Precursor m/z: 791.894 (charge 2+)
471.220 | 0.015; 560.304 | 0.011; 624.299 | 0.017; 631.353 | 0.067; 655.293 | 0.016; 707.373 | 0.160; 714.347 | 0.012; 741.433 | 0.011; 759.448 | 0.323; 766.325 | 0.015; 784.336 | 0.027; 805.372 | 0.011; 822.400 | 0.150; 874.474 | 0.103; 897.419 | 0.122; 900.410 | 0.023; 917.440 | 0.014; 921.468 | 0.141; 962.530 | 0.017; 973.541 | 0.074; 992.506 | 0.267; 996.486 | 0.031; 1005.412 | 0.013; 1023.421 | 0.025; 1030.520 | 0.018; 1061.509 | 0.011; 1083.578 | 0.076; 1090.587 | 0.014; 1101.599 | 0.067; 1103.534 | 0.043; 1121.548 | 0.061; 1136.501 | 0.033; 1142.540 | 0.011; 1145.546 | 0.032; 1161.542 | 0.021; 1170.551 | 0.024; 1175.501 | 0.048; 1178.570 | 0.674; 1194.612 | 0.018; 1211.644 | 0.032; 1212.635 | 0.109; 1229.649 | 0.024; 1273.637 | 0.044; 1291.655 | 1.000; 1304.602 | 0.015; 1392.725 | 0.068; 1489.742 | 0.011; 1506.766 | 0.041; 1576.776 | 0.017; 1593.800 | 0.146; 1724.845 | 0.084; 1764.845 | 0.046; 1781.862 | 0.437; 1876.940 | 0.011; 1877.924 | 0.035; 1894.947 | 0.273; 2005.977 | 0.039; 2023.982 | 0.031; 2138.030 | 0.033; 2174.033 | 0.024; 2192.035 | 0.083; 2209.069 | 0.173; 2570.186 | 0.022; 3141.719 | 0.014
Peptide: YQLGEAVDFANIDK
Confidence: 99%
Chemical formula: C71H107N17O24
Calculated monoisotopic mass: 1581.7675 Da
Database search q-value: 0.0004
Protein: Elongation factor Tu (tuf1, Q18CE4)
Protein positions: 40-53
Organism: Clostridioides difficile
Observed mass: 1581.773 Da
Assigned peaks:
1291.655	y12
1178.570	y11
992.506	y9
707.373	y6
822.400	y7
921.468	y8
1121.548	y10
1273.637	y12-H2O
1103.534	y10-H2O
1161.542	y11-NH3
560.304	y5
805.372	y7-NH3

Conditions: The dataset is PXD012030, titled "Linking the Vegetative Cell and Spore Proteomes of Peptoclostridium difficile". Organism(s): Clostridioides difficile 630. Conditions of this sample: strain: 630; method: 15N metabolic labelling; ZIC-HILIC fractionation; nanoLC FT-ICR MS/MS. Digestion: trypsin.